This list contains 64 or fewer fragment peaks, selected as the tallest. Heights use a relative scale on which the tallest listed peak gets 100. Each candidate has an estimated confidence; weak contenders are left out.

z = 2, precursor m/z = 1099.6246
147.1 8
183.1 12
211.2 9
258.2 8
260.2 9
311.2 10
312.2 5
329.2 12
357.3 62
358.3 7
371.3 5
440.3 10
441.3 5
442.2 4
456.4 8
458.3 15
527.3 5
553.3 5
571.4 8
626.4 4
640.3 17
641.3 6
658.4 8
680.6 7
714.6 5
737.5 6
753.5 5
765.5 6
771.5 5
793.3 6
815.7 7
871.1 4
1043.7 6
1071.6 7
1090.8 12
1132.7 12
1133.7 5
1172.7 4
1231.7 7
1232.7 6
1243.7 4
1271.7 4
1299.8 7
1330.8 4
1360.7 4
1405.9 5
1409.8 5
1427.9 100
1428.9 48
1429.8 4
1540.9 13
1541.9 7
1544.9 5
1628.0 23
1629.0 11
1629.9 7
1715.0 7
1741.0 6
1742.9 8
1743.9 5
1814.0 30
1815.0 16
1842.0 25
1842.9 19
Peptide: unknown
Observed mass: 2197.235 Da

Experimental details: The sample originates from Homo sapiens. Cleavage enzyme: trypsin. The instrument in this experiment was Orbitrap Fusion; ions were fragmented by HCD. Expect fragment mass errors of up to 0.5 m/z.